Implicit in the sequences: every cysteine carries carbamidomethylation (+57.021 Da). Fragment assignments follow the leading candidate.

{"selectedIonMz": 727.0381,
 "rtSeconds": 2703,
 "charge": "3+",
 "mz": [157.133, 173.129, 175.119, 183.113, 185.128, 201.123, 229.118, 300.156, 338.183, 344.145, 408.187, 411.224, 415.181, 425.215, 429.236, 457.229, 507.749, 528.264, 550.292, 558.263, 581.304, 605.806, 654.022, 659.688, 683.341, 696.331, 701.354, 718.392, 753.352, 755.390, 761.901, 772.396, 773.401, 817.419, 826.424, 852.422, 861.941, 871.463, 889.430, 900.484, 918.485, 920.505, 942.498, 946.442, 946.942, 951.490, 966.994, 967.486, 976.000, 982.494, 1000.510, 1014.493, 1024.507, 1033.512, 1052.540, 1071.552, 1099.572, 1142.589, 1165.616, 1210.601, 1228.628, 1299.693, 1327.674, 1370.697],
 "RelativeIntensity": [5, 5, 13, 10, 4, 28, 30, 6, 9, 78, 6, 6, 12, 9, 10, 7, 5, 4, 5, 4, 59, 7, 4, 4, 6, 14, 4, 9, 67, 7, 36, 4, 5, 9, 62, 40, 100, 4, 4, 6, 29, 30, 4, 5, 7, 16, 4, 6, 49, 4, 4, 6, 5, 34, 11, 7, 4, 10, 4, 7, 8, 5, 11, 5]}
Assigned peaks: 175.119 is y1, 425.215 is y3, 581.304 is y5, 696.331 is y6, 753.352 is y7, 852.422 is y8, 951.490 is y9, 1052.540 is y10, 1165.616 is y11, 718.392 is y13++, 761.901 is y14++, 826.424 is y15++, 861.941 is y16++, 918.485 is y17++, 976.000 is y18++, 1033.512 is y19++, 229.118 is b2, 344.145 is b3, 457.229 is b4, 528.264 is b5, 1014.493 is b9, 507.749 is b9++, 1228.628 is b11, 1327.674 is b12, 408.187 is y3-NH3, 817.419 is y15-H2O++, 966.994 is y18-H2O++, 967.486 is y18-NH3++, 1024.507 is y19-H2O++, 1210.601 is b11-H2O, 605.806 is b11-H2O++, 201.123 is a2, 429.236 is a4, 1299.693 is a12, 157.133 is LA-CO internal, 185.128 is LA internal, 300.156 is DLA internal, 415.181 is DDLA internal
Best hit: LDDLAESNRLTVVGDGVYSR
Probability correct: 99%
Monoisotopic mass: 2178.0917 Da | Precursor mass error: +0.4 ppm | Matched intensity: 83% | Bond coverage: 16 of 19 | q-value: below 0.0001 | Protein: Aminopeptidase N (FRAAL1858, Q0RPM3) | Residues: 84-103 | Order not fixed by the main ion series: N8-R9, G16-V17, Y18-S19

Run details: The sample derives from Frankia alni ACN14a. Sample details: strain: ACN14a. The digest was prepared with trypsin. Analysis was carried out on Q Exactive.